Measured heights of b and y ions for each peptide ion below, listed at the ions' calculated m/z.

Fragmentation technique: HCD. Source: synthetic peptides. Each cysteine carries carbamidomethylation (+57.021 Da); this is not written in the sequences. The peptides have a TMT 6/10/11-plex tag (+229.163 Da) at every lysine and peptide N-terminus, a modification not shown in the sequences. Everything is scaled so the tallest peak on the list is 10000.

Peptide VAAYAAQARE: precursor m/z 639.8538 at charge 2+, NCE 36
148.060, 800 (y1)
304.162, 1500 (y2)
329.239, 10000 (b1)
375.199, 300 (y3)
400.276, 5098 (b2)
471.313, 5400 (b3)
566.327, 3401 (b9²⁺)
574.294, 500 (y5)
634.376, 6401 (b4)
645.331, 600 (y6)
705.413, 8501 (b5)
776.450, 7002 (b6)
808.395, 700 (y7)
879.432, 900 (y8)
904.509, 600 (b7)
950.469, 2600 (y9)
975.546, 1100 (b8)

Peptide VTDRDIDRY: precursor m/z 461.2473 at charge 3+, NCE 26
182.081, 900 (y1)
329.239, 700 (b1)
338.182, 4099 (y2)
351.211, 1801 (b4²⁺)
408.724, 3501 (b5²⁺)
419.214, 8301 (y6²⁺)
430.286, 1100 (b2)
453.209, 2900 (y3)
465.266, 1000 (b6²⁺)
522.780, 10000 (b7²⁺)
527.252, 800 (y8²⁺)
545.313, 7402 (b3)
566.293, 3201 (y4)
681.320, 2900 (y5)

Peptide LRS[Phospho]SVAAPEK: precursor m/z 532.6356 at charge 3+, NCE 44
250.181, 4299 (b2²⁺)
253.163, 200 (y2²⁺)
301.689, 3799 (y3²⁺)
333.681, 2900 (b3²⁺)
343.254, 1700 (b1)
376.276, 10000 (y1)
377.197, 500 (b4²⁺)
422.260, 2300 (y6²⁺)
426.731, 1600 (b5²⁺)
462.249, 1300 (b6²⁺)
497.768, 200 (b7²⁺)
499.355, 1000 (b2)
505.318, 6699 (y2)
602.371, 10000 (y3)
673.408, 2700 (y4)
744.445, 1300 (y5)
843.514, 700 (y6)
852.454, 200 (b5)
923.491, 200 (b6)
930.546, 200 (y7)

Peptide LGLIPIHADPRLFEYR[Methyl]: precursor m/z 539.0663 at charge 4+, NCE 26
352.198, 300 (y2)
487.323, 400 (b7²⁺)
497.777, 10000 (y7²⁺)
509.940, 200 (y12³⁺)
513.360, 600 (b3)
522.842, 100 (b8²⁺)
580.355, 6201 (b9²⁺)
590.809, 100 (y9²⁺)
626.444, 900 (b4)
659.339, 400 (y10²⁺)
764.407, 400 (y12²⁺)
836.581, 300 (b6)

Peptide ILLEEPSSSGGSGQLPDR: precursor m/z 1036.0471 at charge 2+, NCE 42
175.119, 5698 (y1)
290.146, 200 (y2)
343.254, 10000 (b1)
387.199, 2100 (y3)
456.338, 7100 (b2)
500.283, 700 (y4)
569.422, 2700 (b3)
628.341, 200 (y5)
685.363, 400 (y6)
698.465, 2600 (b4)
772.395, 200 (y7)
827.508, 1600 (b5)
829.416, 200 (y8)
886.438, 400 (y9)
973.470, 200 (y10)
1011.592, 100 (b7)
1060.502, 300 (y11)
1147.534, 200 (y12)
1244.587, 1899 (y13)
1373.629, 400 (y14)
1502.672, 300 (y15)
1615.756, 100 (y16)
1728.840, 100 (y17)

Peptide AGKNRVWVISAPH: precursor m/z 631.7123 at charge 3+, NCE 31
156.077, 9702 (y1)
253.130, 10000 (y2)
301.207, 300 (b1)
324.167, 500 (y3)
411.199, 600 (y4)
493.319, 400 (b5²⁺)
542.853, 300 (b6²⁺)
635.893, 800 (b7²⁺)
685.427, 1801 (b8²⁺)
741.969, 2000 (b9²⁺)
785.485, 7300 (b10²⁺)
821.004, 7500 (b11²⁺)
869.530, 1100 (b12²⁺)

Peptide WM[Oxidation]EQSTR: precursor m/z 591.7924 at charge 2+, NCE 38
175.119, 10000 (y1)
276.167, 1700 (y2)
363.199, 800 (y3)
416.250, 3899 (b1)
491.257, 4900 (y4)
563.285, 1300 (b2)
620.300, 1600 (y5)
692.328, 1500 (b3)
820.386, 1100 (b4)
907.418, 1700 (b5)

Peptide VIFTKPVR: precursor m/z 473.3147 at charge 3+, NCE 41
175.119, 10000 (y1)
274.187, 500 (y2)
329.239, 4399 (b1)
364.753, 500 (y4²⁺)
371.240, 2900 (y3)
415.276, 600 (y5²⁺)
442.323, 4800 (b2)
488.811, 900 (y6²⁺)
524.352, 4800 (b5²⁺)
545.353, 3601 (y7²⁺)
589.391, 2300 (b3)
622.413, 1200 (b7²⁺)
690.439, 1500 (b4)
728.498, 500 (y4)
829.546, 1000 (y5)
976.614, 1300 (y6)
1089.698, 1700 (y7)

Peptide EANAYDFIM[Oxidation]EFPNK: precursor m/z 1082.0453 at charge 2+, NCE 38
359.213, 3401 (b1)
376.276, 3101 (y1)
430.250, 2300 (b2)
490.319, 600 (y2)
544.293, 3601 (b3)
587.371, 10000 (y3)
615.330, 3000 (b4)
734.440, 2800 (y4)
778.393, 1500 (b5)
863.482, 900 (y5)
893.420, 6001 (b6)
1010.518, 200 (y6)
1040.489, 2600 (b7)
1153.573, 1300 (b8)
1300.608, 100 (b9)

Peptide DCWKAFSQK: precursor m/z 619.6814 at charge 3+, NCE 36
296.187, 100 (y3²⁺)
345.197, 8799 (b1)
376.276, 7100 (y1)
504.334, 3401 (y2)
505.228, 3701 (b2)
524.786, 7202 (b4²⁺)
560.305, 7202 (b5²⁺)
583.869, 3101 (y6²⁺)
591.366, 10000 (y3)
633.839, 5000 (b6²⁺)
676.908, 3201 (y7²⁺)
677.355, 2500 (b7²⁺)
691.307, 2200 (b3)
738.435, 7100 (y4)
741.384, 3201 (b8²⁺)
756.924, 10000 (y8²⁺)
809.472, 8301 (y5)
1048.565, 900 (b4)
1119.602, 900 (b5)
1166.730, 400 (y6)
1266.671, 800 (b6)
1353.703, 500 (b7)
1481.761, 300 (b8)